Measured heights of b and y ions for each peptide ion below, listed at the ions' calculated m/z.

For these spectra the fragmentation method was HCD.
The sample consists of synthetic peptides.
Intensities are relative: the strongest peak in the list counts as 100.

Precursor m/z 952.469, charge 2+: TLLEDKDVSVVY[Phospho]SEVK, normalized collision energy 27
147.113(17) = y1
215.139(42) = b2
246.181(38) = y2
328.223(26) = b3
457.266(25) = b4
462.256(26) = y4
572.293(22) = b5
666.826(19) = y11²⁺
705.286(52) = y5
724.339(24) = y12²⁺
788.861(20) = y13²⁺
804.354(48) = y6
815.415(47) = b7
845.403(100) = y14²⁺
914.483(60) = b8
990.454(92) = y8
1001.515(24) = b9
1089.523(39) = y9
1100.583(37) = b10
1199.652(28) = b11
1204.550(68) = y10
1332.645(33) = y11
1447.672(16) = y12

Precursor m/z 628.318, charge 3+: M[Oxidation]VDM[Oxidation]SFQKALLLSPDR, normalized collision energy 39
175.119(83) = y1
194.103(2) = y3²⁺
247.111(17) = b2
290.146(5) = y2
362.138(17) = b3
387.199(42) = y3
474.231(87) = y4
506.811(4) = y9²⁺
509.173(6) = b4
535.736(4) = b9²⁺
587.315(100) = y5
596.205(4) = b5
644.375(2) = y11²⁺
687.891(4) = y12²⁺
700.399(96) = y6
813.483(65) = y7
818.922(5) = y14²⁺
871.332(7) = b7
884.520(73) = y8
999.427(2) = b8
1012.615(28) = y9
1070.464(3) = b9
1140.674(10) = y10
1287.742(4) = y11
1374.774(3) = y12

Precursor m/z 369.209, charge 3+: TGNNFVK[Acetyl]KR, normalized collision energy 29
159.076(20) = b2
175.119(36) = y1
237.163(4) = y3²⁺
273.119(1) = b3
286.698(10) = y4²⁺
303.214(23) = y2
360.232(25) = y5²⁺
387.162(6) = b4
417.253(41) = y6²⁺
473.319(94) = y3
502.785(88) = y8²⁺
534.231(4) = b5
572.388(100) = y4
719.456(53) = y5
833.499(25) = y6

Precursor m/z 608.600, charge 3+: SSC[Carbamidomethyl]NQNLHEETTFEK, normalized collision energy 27
147.113(7) = y1
175.071(22) = b2
276.155(4) = y2
335.102(2) = b3
423.224(3) = y3
449.145(2) = b4
510.735(12) = y8²⁺
524.271(3) = y4
567.277(6) = y9²⁺
577.203(2) = b5
624.299(21) = y10²⁺
625.319(4) = y5
688.328(17) = y11²⁺
745.350(82) = y12²⁺
754.362(6) = y6
825.365(100) = y13²⁺
868.881(15) = y14²⁺
883.404(13) = y7
1020.463(12) = y8
1133.547(2) = y9
1247.590(4) = y10

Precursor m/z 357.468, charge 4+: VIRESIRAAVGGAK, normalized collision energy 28
138.089(1) = y3²⁺
147.113(13) = y1
166.600(2) = y4²⁺
218.150(5) = y2
275.171(5) = y3
332.193(17) = y4
332.870(1) = b9³⁺
405.570(21) = y12³⁺
421.764(2) = y9²⁺
427.764(5) = b7²⁺
431.261(2) = y5
443.265(100) = y13³⁺
463.283(7) = b8²⁺
465.280(2) = y10²⁺
498.801(35) = b9²⁺
529.801(2) = y11²⁺
548.335(2) = b10²⁺
576.846(2) = b11²⁺
605.357(3) = b12²⁺